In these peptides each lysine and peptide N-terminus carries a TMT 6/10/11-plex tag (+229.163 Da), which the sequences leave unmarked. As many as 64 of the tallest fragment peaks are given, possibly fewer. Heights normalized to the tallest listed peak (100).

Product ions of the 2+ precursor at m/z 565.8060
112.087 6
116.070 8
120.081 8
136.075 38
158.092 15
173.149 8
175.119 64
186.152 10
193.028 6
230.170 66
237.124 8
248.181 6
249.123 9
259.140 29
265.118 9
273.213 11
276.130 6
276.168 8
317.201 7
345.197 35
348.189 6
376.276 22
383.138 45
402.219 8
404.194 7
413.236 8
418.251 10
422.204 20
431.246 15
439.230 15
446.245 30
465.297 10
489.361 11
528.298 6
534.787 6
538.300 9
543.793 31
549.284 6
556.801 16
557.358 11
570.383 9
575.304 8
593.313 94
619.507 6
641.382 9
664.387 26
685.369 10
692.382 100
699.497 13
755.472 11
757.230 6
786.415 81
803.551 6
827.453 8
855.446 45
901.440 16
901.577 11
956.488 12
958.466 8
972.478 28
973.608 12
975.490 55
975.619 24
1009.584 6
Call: DTFVYTR, 0.99
Theoretical neutral mass: 1129.5971 Da; Mass error: +0.3 ppm; Share of listed intensity explained: 63%; Bond coverage: 6 of 6; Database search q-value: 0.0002
Fragment matches:
112.087  imm. R-NH3
120.081  imm. F
136.075  imm. Y
158.092  y_1-NH3
175.119  y_1
230.170  tag ion
237.124  int. YT-CO
249.123  int. TF
259.140  y_2-NH3
265.118  int. YT
276.168  y_2
317.201  a_1
345.197  b_1
348.189  int. TFV
418.251  a_2
422.204  y_3-NH3
439.230  y_3
446.245  b_2
538.300  y_4
556.801  p-H2O^2+
575.304  b_3-H2O
593.313  b_3
664.387  a_4
685.369  y_5
692.382  b_4
786.415  y_6
827.453  a_5
855.446  b_5
956.488  b_6

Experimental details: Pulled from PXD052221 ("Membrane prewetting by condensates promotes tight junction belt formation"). This sample is of Canis lupus familiaris origin. Time-resolved APEX2 proximity proteomics of ZO-1 in MDCK-II cells after a calcium switch, to follow how tight junction composition changes during belt assembly. Samples are compared with the calcium-depleted state (time zero) using TMT10plex labelling. Conditions of this sample: strain: MDCK-II. Proteins were cut into peptides with trypsin. Measurements were performed with Orbitrap Fusion Lumos as the instrument.